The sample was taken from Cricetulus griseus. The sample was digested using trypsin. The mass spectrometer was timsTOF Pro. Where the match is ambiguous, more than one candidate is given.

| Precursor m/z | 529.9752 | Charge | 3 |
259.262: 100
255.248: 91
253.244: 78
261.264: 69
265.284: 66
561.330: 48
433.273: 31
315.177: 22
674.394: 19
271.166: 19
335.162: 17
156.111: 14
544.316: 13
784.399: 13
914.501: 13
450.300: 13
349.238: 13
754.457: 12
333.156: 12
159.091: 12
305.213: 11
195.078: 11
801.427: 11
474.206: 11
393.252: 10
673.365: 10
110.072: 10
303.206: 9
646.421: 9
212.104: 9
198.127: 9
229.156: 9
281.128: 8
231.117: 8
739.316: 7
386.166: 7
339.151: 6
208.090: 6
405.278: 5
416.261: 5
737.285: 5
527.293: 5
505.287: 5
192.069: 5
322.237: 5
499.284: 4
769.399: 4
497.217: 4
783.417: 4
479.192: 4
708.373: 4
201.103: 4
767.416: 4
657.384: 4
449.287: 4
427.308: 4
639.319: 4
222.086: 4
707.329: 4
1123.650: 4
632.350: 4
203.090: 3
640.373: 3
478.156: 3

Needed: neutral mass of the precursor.
Take the m/z, subtract 1.00728, multiply what remains by 3, and you get 1586.904 Da.

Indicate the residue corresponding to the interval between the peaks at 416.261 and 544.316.
Observed difference: 128.055. Matching residue: glutamine (Q). Residue mass: 128.059.

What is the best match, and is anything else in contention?
* [+304.2071]-QQLLQEQQLR (confidence 0.99)

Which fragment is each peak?
cleaved tag	305.213
a1+	405.278
y3+	416.261
b1+	433.273
y8-H2O++	505.287
y4-NH3+	527.293
y4+	544.316
b2+	561.330
a3+	646.421
b3-NH3+	657.384
y5+	673.365
y6-H2O+	783.417
y6-NH3+	784.399
y6+	801.427
y7+	914.501